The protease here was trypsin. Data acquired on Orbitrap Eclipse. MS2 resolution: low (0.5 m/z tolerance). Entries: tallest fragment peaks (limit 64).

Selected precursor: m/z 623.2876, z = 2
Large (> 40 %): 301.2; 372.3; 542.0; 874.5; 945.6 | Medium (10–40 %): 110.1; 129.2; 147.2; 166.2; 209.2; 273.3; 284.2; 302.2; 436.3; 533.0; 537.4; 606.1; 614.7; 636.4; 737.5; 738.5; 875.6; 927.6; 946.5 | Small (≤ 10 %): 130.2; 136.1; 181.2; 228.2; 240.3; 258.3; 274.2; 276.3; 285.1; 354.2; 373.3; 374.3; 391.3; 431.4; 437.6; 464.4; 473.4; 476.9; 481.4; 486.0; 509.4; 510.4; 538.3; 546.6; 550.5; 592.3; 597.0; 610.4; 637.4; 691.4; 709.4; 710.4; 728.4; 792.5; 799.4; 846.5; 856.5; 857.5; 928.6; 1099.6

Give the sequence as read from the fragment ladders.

Precursor (2+) at m/z 623.2876: neutral mass 1244.561 Da.

y series read C-terminus first; origin at water plus a proton (19.018):
y1 147.2: +128.2 = K/Q
y2 276.3: +129.1 = E
y3 436.3: +160.0 = C(+57.02)
y4 537.4: +101.1 = T
y5 636.4: +99.0 = V
y6 737.5: +101.1 = T
y7 874.5: +137.0 = H
y8 945.6: +71.1 = A
MH+ exceeds the last y ion by 300.0, corresponding to a gap that may be H + Y, or N + W (this step gives no order)

Series: b; read from: N-terminus; start: a proton (1.007):
b2 301.2: +300.2 = a gap that may be H + Y, or N + W (this step gives no order)
b3 372.3: +71.1 = A
b4 509.4: +137.1 = H
b5 610.4: +101.0 = T
b6 709.4: +99.0 = V
b? 1099.6: +390.2 = unidentified residues
Subtract the last b ion from the whole peptide (MH+, less water): 128.0 = K/Q

Result: {300.2}AHTVTC(+57.02)E(K/Q), incomplete where a mass is shown.

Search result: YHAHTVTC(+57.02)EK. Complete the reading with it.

300.2 = YH (calculated 300.122)
Total: 1244.561 Da calculated, 1244.561 Da from the precursor.

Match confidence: 0.99
Assignments: 147.2 [y1]; 276.3 [y2]; 436.3 [y3]; 537.4 [y4]; 636.4 [y5]; 737.5 [y6]; 874.5 [y7]; 945.6 [y8]; 473.4 [y8 2+]; 542.0 [y9 2+]; 301.2 [b2]; 372.3 [b3]; 509.4 [b4]; 610.4 [b5]; 709.4 [b6]; 1099.6 [b9]; 129.2 [y1-H2O]; 258.3 [y2-H2O]; 856.5 [y7-H2O]; 927.6 [y8-H2O]; 533.0 [y9-H2O 2+]; 284.2 [b2-NH3]; 354.2 [b3-H2O]; 592.3 [b5-H2O]; 691.4 [b6-H2O]; 792.5 [b7-H2O]; 273.3 [a2]; 481.4 [a4]; 614.7 [parent-H2O 2+]; 110.1 [immonium H]; 373.3 [b3 iso1]; 538.3 [y4 iso1]; 637.4 [y5 iso1]; 710.4 [b6 iso1]; 738.5 [y6 iso1]; 875.6 [y7 iso1]; 946.5 [y8 iso1]